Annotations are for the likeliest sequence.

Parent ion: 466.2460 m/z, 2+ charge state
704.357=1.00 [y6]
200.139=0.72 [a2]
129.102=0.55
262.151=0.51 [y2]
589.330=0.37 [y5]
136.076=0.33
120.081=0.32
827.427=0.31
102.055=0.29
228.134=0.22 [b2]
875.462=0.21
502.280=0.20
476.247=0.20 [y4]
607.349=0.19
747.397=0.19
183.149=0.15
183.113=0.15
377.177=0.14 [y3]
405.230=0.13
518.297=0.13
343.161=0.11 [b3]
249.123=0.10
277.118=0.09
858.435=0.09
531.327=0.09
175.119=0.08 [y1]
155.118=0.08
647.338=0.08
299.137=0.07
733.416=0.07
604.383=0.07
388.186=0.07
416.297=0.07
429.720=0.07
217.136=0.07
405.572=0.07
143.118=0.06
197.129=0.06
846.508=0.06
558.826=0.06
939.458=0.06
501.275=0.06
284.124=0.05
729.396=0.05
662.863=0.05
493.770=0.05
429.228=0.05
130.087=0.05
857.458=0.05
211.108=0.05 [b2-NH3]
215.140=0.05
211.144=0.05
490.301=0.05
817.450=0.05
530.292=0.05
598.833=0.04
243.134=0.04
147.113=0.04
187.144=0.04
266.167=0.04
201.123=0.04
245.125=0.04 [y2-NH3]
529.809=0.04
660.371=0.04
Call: NLDLVDSR (99%)
PTMs: none
Chemical formula: C38H66N12O15
Calculated monoisotopic mass: 930.4771 Da
Precursor mass error: +0.4 ppm
Backbone bonds with an ion: 6 of 7
Protein's organism: Akkermansia muciniphila
Observed mass: 930.477 Da
Probable second peptide in the scan: KFELEPIKQSEDRLK/4 at m/z 465.76, with y1 147.113, y3 416.297, b4 518.297, y4 531.327, b5 647.338, y5 660.371, y6 747.397, y7 875.462

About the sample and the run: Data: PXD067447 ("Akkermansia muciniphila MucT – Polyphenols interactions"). The analysed material came from Akkermansia muciniphila ATCC BAA-835. Sample details: strain: MucT (ATCC BAA-835); material: cells; medium: basal medium; treatment: vehicle control; time: 21 h. The protease used was trypsin. The spectra come from Orbitrap Exploris 480, and fragmentation was by HCD.